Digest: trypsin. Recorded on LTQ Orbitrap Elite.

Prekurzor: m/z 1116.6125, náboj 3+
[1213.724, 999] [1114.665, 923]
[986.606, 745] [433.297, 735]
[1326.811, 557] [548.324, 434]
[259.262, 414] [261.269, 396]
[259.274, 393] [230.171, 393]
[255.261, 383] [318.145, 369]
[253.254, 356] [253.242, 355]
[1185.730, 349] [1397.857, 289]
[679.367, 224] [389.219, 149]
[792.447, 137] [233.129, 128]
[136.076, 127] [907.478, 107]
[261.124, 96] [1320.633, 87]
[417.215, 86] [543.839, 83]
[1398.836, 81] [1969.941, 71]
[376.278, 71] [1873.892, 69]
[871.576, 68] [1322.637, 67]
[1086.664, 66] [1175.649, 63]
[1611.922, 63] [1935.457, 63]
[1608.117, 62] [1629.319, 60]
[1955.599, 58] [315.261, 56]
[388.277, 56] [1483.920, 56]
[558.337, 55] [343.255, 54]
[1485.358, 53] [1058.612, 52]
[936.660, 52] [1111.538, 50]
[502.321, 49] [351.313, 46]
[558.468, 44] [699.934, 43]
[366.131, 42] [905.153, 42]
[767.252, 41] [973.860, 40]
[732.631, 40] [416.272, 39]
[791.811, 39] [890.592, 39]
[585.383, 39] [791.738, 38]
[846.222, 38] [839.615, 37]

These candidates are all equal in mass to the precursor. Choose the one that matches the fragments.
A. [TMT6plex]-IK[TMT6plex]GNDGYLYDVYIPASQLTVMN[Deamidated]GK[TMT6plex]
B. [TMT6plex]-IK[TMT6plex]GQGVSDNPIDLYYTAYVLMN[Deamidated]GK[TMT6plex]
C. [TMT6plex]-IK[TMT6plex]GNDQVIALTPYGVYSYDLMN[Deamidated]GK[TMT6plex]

Best fit: C

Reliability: confident
Matched peaks:
m/z 1213.724: b7
m/z 1114.665: b6
m/z 986.606: b5
m/z 433.297: y2
m/z 1326.811: b8
m/z 548.324: y3
m/z 230.171: whole tag
m/z 318.145: internal PYG
m/z 1185.730: a7
m/z 1397.857: b9
m/z 679.367: y4
m/z 792.447: y5
m/z 233.129: internal PY-CO
m/z 136.076: Y immonium
m/z 907.478: y6
m/z 261.124: internal PY
m/z 1320.633: y9
m/z 417.215: internal PYGV
m/z 376.278: y1
m/z 871.576: b4
m/z 1086.664: a6
m/z 315.261: a1
m/z 343.255: b1
m/z 366.131: internal SYD
m/z 416.272: y2-NH3